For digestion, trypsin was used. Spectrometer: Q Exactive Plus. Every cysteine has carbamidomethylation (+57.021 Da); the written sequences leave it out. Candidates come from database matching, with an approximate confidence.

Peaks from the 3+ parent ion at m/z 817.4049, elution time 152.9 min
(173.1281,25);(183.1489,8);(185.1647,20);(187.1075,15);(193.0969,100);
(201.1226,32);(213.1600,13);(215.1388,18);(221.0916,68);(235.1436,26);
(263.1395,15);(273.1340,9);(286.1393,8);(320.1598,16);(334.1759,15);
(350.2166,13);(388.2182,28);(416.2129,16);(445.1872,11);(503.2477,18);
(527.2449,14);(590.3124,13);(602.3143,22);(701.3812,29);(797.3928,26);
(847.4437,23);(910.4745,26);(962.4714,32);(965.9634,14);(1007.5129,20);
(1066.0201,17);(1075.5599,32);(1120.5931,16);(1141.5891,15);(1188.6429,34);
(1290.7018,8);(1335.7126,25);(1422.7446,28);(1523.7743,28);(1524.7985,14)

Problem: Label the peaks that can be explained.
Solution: [(590.3124, "y5"), (847.4437, "y7 +KE"), (962.4714, "y8 +D"), (1075.5599, "y9 +I"), (1188.6429, "y10 +L"), (1335.7126, "y11 +F"), (1422.7446, "y12 +S"), (965.9634, "y16^2"), (1066.0201, "y18^2 +SL"), (221.0916, "b2 +GY"), (320.1598, "b3 +V"), (193.0969, "a2"), (173.1281, "int SL-28"), (187.1075, "int VS"), (201.1226, "int SL"), (235.1436, "int YV-28"), (263.1395, "int YV")]

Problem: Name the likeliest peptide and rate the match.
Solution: GYVSLEDYTSFLIDKESENIK [99%]

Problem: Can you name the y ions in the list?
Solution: y5, y7, y8, y9, y10, y11, y12, y16 and y18.

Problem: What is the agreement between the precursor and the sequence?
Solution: Expected m/z 817.4040; deviation +1.1 ppm.